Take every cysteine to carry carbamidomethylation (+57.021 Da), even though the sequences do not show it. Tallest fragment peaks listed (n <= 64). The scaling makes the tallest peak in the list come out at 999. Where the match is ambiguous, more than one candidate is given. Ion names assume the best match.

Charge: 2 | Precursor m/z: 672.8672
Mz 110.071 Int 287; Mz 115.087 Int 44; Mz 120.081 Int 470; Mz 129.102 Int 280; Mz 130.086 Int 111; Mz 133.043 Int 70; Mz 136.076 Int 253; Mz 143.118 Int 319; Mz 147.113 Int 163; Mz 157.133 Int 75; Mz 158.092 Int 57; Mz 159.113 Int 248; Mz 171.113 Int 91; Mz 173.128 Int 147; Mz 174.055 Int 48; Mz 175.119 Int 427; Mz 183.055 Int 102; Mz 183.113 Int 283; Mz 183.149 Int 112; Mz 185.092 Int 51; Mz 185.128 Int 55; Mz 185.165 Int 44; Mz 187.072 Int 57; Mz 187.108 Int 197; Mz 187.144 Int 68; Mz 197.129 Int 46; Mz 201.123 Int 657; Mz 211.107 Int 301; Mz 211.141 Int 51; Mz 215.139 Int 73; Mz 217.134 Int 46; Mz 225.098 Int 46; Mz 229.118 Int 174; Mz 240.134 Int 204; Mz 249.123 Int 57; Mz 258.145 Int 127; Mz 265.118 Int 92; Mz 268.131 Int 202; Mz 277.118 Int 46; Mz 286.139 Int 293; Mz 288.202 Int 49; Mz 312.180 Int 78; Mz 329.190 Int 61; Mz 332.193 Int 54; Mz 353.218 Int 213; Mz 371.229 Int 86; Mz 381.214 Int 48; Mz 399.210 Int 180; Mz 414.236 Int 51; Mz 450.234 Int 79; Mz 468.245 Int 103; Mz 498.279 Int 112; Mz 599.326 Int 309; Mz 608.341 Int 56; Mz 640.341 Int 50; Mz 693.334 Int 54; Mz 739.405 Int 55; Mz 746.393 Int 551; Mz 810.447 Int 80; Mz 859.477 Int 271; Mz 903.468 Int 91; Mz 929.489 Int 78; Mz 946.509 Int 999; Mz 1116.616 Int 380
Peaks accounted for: {"y_1+": 175.119, "y_2+": 312.180, "y_3+": 399.210, "y_4+": 498.279, "y_5+": 599.326, "y_6+": 746.393, "y_7+": 859.477, "y_10+": 1116.616, "y_11++": 608.341, "b_2+": 229.118, "b_3+": 286.139, "y_1-NH3+": 158.092, "y_8-NH3+": 929.489, "b_2-H2O+": 211.107, "b_3-H2O+": 268.131, "b_4-H2O+": 381.214, "b_5-H2O+": 468.245, "a_2+": 201.123, "a_3+": 258.145, "int GI-CO": 143.118, "int VS-CO": 159.113, "int GI": 171.113, "int VS": 187.108, "int SH": 225.098, "int FT": 249.123, "int GISL": 371.229, "imm H": 110.071, "imm F": 120.081}
Candidates, best first:
1) EVGISLFTVSHR: 99%
Mods: none; Precursor error: +0.1 ppm; Explained intensity: 59%; Bond coverage: 10 of 11; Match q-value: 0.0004; Order not fixed by the main ion series: I4-S5

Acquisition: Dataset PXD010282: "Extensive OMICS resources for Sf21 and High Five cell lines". The study covers Spodoptera frugiperda and Trichoplusia ni. Peptides were produced with trypsin as the protease. Where isotope peaks gave a fragment's charge, it was converted to its singly charged m/z.